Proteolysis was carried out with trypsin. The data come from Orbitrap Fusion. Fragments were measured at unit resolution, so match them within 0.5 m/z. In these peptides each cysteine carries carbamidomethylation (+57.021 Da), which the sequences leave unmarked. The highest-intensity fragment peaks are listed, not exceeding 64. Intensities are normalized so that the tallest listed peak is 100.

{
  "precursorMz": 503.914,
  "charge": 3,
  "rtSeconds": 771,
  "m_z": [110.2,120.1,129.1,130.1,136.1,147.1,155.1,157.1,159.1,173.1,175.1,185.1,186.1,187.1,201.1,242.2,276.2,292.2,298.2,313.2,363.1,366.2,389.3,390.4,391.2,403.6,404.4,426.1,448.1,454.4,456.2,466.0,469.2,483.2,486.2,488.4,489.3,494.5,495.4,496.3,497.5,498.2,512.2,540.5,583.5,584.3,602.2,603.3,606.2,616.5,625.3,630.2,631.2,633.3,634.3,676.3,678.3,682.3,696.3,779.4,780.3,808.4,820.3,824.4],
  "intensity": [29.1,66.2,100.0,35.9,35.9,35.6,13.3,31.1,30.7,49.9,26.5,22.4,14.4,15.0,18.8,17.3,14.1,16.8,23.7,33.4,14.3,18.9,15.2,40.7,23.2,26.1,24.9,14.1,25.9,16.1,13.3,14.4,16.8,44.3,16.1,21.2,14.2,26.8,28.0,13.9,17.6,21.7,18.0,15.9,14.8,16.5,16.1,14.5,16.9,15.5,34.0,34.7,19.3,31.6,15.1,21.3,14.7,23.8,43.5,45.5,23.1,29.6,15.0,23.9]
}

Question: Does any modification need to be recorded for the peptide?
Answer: Modifications to report: none.

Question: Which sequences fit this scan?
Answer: HCQGFTPGHVLEK - very high, 99%

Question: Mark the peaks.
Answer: {"imm. F": 120.1, "y1-H2O": 129.1, "y1": 147.1, "b4^2": 242.2, "y2": 276.2, "y5^2": 313.2, "b6^2": 366.2, "y3": 389.3, "y7^2": 390.4, "b3": 426.1, "b4": 483.2, "y4": 488.4, "a5": 602.2, "y5": 625.3, "b5": 630.2, "y6 or b12^2": 682.3, "y7": 779.4, "y7 13C": 780.3}

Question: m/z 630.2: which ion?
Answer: The m/z 630.2 peak is b5, meaning the first 5 residues (HCQGF), charge 1+.

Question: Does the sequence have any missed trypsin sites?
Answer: No missed sites.

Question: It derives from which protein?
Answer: PCI domain-containing protein 2 homolog (PCID2, Q9VTL1, Drosophila melanogaster), residues 126 to 138.